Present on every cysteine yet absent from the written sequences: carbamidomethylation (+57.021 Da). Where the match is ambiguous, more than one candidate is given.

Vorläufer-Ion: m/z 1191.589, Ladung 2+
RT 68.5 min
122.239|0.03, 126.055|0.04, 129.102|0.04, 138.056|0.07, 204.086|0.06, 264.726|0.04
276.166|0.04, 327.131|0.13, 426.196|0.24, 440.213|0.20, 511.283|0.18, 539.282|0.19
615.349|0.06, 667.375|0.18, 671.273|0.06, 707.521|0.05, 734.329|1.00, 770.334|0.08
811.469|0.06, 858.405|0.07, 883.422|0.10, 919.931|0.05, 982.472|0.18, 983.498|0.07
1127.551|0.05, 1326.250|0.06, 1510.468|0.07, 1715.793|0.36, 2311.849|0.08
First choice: IPDNVKPPTMDEVLVPCGSWK
Confidence in the match: 60%
Alternatives: something else, probability 40%
Precursor neutral mass: 2381.163 Da
Matched peaks: y6 (734.329), y15 (1715.793), internal-PDNV (426.196), b4 (440.213), b5 (539.282), a5 (511.283), b6 (667.375), internal-PDN (327.131), y15²⁺ (858.405), internal-PPTMDE (671.273), y1-H2O (129.102)

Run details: Sampled organism(s): Apis mellifera. Protease for the digest: trypsin. The data come from Q Exactive.